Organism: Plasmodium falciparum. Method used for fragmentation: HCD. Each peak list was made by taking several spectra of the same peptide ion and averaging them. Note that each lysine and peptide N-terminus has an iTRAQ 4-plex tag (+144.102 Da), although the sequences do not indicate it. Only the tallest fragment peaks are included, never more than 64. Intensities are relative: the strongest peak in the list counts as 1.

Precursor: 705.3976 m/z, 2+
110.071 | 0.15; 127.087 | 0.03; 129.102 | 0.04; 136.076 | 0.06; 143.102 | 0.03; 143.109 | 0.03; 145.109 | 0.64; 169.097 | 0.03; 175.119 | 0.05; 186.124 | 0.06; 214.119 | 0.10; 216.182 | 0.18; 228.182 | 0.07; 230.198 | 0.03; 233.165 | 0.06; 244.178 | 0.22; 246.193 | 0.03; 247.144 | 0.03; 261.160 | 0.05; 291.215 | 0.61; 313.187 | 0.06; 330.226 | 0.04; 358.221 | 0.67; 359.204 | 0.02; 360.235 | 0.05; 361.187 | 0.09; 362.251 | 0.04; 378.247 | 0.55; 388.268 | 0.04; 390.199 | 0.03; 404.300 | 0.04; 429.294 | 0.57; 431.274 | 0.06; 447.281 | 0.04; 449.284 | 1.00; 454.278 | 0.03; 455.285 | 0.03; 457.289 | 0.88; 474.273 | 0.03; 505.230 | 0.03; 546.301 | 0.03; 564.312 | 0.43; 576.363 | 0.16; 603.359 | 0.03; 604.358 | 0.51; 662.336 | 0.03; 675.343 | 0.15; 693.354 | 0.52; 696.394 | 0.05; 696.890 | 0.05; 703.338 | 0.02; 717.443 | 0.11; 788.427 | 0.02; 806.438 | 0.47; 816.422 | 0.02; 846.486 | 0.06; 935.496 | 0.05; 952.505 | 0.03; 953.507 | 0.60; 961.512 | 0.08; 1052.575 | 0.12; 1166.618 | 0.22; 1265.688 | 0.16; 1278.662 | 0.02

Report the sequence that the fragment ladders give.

In neutral form, the 2+ precursor at m/z 705.3976 has a mass of 1408.781 Da.

Take water plus a proton (19.018) as the start and read the y series from the C-terminus:
y1 291.215: +272.197 = K(+144.10)
y2 378.247: +87.032 = S
y3 449.284: +71.037 = A
y4 564.312: +115.028 = D
y5 693.354: +129.042 = E
y6 806.438: +113.084 = L/I
y7 953.507: +147.069 = F
y8 1052.575: +99.068 = V
y9 1166.618: +114.043 = N
Mass difference, last y ion to MH+: 243.17 = V with the terminal +144.10

We read the b series from the N-terminus, starting from a proton (1.007):
b1 244.178: +243.171 = V with the terminal +144.10
b2 358.221: +114.043 = N
b3 457.289: +99.068 = V
b4 604.358: +147.069 = F
b5 717.443: +113.085 = L/I
b6 846.486: +129.043 = E
b7 961.512: +115.026 = D
Remainder from the last b ion to MH+ minus water: 430.27 = a gap, left open

Assigned peptide VNVFIEDASK, theoretical mass 1408.781 Da. These steps cannot tell L from I.

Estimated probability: 99%
Annotation: cleaved tag 145.11 | int NV-CO 186.12 | int NV 214.12 | a1+ 216.18 | int FI-CO 233.17 | b1+ 244.18 | int VF 247.14 | int FI 261.16 | y1+ 291.22 | a2+ 330.23 | b2+ 358.22 | y2-H2O+ 360.24 | int NVF 361.19 | y2+ 378.25 | int FIE 390.20 | a3+ 429.29 | y3-H2O+ 431.27 | y3+ 449.28 | b3+ 457.29 | int NVFI 474.27 | int FIED 505.23 | y4-H2O+ 546.30 | y4+ 564.31 | a4+ 576.36 | b4+ 604.36 | y5-H2O+ 675.34 | y5+ 693.35 | precursor-H2O++ 696.39 | precursor-NH3++ 696.89 | b5+ 717.44 | y6-H2O+ 788.43 | y6+ 806.44 | b6+ 846.49 | y7-H2O+ 935.50 | y7+ 953.51 | b7+ 961.51 | y8+ 1052.58 | y9+ 1166.62